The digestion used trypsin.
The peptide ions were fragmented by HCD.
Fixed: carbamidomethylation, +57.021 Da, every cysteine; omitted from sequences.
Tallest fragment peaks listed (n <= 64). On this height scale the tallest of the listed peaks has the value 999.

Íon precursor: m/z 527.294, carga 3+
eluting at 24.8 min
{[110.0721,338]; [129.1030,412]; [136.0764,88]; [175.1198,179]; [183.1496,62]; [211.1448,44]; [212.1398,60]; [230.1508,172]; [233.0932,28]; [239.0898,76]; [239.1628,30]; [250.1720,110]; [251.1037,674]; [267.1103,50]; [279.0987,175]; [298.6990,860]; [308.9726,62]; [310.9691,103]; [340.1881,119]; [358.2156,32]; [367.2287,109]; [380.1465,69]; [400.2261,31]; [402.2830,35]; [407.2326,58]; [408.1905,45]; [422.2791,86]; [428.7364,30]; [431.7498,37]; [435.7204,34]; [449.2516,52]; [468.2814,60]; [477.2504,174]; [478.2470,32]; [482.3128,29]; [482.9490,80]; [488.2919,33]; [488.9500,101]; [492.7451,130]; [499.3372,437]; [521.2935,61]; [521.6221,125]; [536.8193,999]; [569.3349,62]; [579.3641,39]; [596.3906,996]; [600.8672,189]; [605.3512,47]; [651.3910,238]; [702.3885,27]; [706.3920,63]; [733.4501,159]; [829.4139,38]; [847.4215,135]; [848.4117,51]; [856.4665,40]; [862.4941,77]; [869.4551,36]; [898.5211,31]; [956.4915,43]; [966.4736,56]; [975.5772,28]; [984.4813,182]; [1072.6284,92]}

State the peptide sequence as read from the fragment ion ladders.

The precursor m/z of 527.294 at charge 3+ translates to a neutral mass of 1578.860 Da.

y ions: C-terminus first, starting mass water plus a proton (19.018):
y1 175.1198: +156.1020 = R
y3 402.2830: +227.1632 = a gap, perhaps K + V
y4 499.3372: +97.0542 = P
y5 596.3906: +97.0534 = P
y6 733.4501: +137.0595 = H
y7 862.4941: +129.0440 = E
y8 975.5772: +113.0831 = L/I
y9 1072.6284: +97.0512 = P
Going from the last y ion to the whole peptide (MH+): 507.24 = an open gap

b series | from N-terminus | start H+ (1.007):
b2 279.0987: +278.0914 = a gap, perhaps D + Y, or F + M, or M + M(+15.99)
b3 380.1465: +101.0478 = T
b? 847.4215: +467.2750 = an open gap
b? 984.4813: +137.0598 = H

b 380.1465 plus y 1072.6284 differs from the neutral mass plus two protons by 128.10 = K

What the steps support is [278.0914 Da]TKPLEHPP[227.1632 Da]R; they leave the rest open. Any L could be I.

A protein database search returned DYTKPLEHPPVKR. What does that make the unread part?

Gap 278.0914 -> DY (278.090)
Gap 227.1632 -> VK (227.163)
Total: 1578.852 Da calculated, 1578.860 Da from the precursor.

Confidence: confident
Interpreted peaks:
  110.0721 immonium H
  136.0764 immonium Y
  175.1198 y1
  183.1496 internal PL-CO
  211.1448 internal PL
  212.1398 internal TK-H2O
  230.1508 internal TK
  250.1720 y4++
  251.1037 a2
  267.1103 internal EH
  279.0987 b2
  298.6990 y5++
  340.1881 internal PLE
  367.2287 y6++
  380.1465 b3
  402.2830 y3
  422.2791 internal PPVK
  431.7498 y7++
  468.2814 internal KPLE
  477.2504 internal PLEH
  482.3128 y4-NH3
  488.2919 y8++
  488.9500 y12+++
  492.7451 b8++
  499.3372 y4
  521.2935 p-H2O+++
  521.6221 p-NH3+++
  536.8193 y9++
  579.3641 y5-NH3
  596.3906 y5
  600.8672 y10++
  651.3910 y11++
  733.4501 y6
  829.4139 b7-H2O
  847.4215 b7
  862.4941 y7
  956.4915 a8
  966.4736 b8-H2O
  975.5772 y8
  984.4813 b8
  1072.6284 y9